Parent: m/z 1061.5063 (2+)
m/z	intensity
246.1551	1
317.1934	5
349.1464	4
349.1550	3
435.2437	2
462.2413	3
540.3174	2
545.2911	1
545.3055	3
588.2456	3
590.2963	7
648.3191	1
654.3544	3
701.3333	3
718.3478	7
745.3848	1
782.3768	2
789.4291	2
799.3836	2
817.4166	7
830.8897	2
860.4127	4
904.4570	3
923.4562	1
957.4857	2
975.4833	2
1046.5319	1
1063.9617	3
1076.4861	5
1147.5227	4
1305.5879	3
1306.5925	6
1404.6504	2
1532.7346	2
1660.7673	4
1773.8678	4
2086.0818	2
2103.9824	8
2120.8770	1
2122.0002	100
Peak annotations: 246.1551 y2; 317.1934 y3; 545.3055 y5; 745.3848 y7; 860.4127 y8; 1076.4861 y10; 1147.5227 y11; 1305.5879 y13; 1404.6504 y14; 1532.7346 y16; 1660.7673 y17; 830.8897 y17(2+); 1773.8678 y18; 349.1464 b3; 462.2413 b4; 590.2963 b5; 718.3478 b7; 817.4166 b8; 904.4570 b9; 975.4833 b10; 1046.5319 b11; 701.3333 b7-NH3; 957.4857 b10-H2O; 789.4291 a8; 2122.0002 prec
Rank 1: YNALQGAVSAASEDEADIAAR
Estimated confidence: high
Other contenders: none close
Molecular formula: C88H140N26O35 | Monoisotopic mass: 2120.9974 Da | Mass error: +0.3 ppm | Backbone bonds with an ion: 13 of 20 | Protein match: Endoglucanase H (CCNA_02137, A0A0H3C9N9) | Precursor neutral mass: 2120.998 Da | Residues whose order the peaks leave open: Y1-A3, G6-A7, S12-E13, E15-A16, D17-I18, A20-R21

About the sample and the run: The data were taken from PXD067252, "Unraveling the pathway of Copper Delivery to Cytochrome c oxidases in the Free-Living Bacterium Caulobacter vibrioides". The sample comes from Caulobacter vibrioides NA1000. Sample details: strain: NA1000; material: whole cells. The peptides come from proteins digested with trypsin. Instrument = timsTOF Pro.